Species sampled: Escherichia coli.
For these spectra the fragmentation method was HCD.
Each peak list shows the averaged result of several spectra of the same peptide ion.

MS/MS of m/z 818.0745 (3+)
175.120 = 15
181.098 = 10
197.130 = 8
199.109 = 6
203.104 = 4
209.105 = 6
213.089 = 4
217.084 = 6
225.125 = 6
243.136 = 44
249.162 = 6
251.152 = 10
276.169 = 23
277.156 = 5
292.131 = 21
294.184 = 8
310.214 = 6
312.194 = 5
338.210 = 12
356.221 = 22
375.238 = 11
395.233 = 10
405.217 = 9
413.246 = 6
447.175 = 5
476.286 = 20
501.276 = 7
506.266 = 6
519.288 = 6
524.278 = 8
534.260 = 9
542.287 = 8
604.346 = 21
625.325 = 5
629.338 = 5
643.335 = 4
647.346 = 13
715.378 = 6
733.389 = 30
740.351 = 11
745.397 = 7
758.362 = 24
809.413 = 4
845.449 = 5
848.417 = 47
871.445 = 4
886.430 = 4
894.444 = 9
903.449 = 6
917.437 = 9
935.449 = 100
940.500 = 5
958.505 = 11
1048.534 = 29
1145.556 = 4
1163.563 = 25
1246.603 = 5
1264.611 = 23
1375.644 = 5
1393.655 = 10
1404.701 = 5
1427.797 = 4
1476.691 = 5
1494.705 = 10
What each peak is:
y1+: 175.120
y2+: 276.169
y3+: 375.238
y4+: 476.286
y5+: 604.346
y6+: 733.389
y7+: 848.417
y8+: 935.449
y9+: 1048.534
y10+: 1163.563
y11+: 1264.611
y12+: 1393.655
y13+: 1494.705
y16++: 903.449
b2+: 243.136
b3+: 356.221
b4+: 519.288
b5+: 647.346
b7+: 845.449
b12+: 1404.701
y6-H2O+: 715.378
y8-H2O+: 917.437
y10-H2O+: 1145.556
y11-H2O+: 1246.603
y12-H2O+: 1375.644
y13-H2O+: 1476.691
y16-H2O++: 894.444
b2-H2O+: 225.125
b3-H2O+: 338.210
b4-H2O+: 501.276
b5-H2O+: 629.338
PT-H2O internal: 181.098
PT internal: 199.109
TD internal: 217.084
IY-CO internal: 249.162
IY internal: 277.156
YQ internal: 292.131
PTL-H2O internal: 294.184
PTL internal: 312.194
IYQ internal: 405.217
PTLT internal: 413.246
TETD internal: 447.175
PTLTE internal: 542.287
PTLTET internal: 643.335
Match: ELIYQPTLTETDLSDEQTVTR
Assignment confidence: near certain
Modifications: none | Elemental formula: C105H170N26O41 | Calculated mass: 2451.2017 Da | Stretches of unproven order: E1-L2, P6-T7